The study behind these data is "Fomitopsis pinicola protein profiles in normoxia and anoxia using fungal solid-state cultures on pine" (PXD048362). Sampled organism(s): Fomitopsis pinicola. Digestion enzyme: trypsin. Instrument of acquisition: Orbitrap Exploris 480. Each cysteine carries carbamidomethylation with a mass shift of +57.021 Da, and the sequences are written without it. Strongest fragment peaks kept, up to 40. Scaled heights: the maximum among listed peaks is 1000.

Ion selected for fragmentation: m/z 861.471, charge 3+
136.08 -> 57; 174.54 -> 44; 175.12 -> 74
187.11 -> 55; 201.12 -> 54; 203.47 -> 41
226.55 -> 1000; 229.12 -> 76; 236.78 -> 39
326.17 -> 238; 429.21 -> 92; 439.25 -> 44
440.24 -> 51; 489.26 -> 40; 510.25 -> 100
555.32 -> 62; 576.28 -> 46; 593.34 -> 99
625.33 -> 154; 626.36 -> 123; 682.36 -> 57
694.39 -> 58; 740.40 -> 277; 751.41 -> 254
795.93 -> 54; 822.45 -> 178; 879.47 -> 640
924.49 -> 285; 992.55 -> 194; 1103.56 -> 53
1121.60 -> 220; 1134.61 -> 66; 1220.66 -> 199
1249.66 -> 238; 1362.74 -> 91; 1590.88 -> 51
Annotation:
  879.47 y_9
  924.49 b_9
  740.40 b_7
  751.41 y_7
  326.17 int. PLD
  1249.66 b_12
  1121.60 y_11
  1220.66 y_12
  992.55 y_10
  822.45 y_8
  625.33 b_12(2+)
  626.36 b_6
  510.25 int. PSPLD
  593.34 y_5
  1362.74 b_13
  229.12 int. LD
  175.12 y_1
  1134.61 b_11
  555.32 b_5
  694.39 y_6
  201.12 int. LD-CO
  795.93 b_15(2+)
  440.24 y_9(2+)
Potential peptides:
1) IRDAVANPSPLDIVEIGAGTGIFTR, 99%
Formula: C114H188N32O36
Theoretical neutral mass: 2581.3864 Da
Cleavages seen: 15 of 24
Source protein: Methyltransferase type 11 domain-containing protein (FOMPIDRAFT_1021214, S8G7U6)
Protein positions: 35-59
Observed mass: 2581.391 Da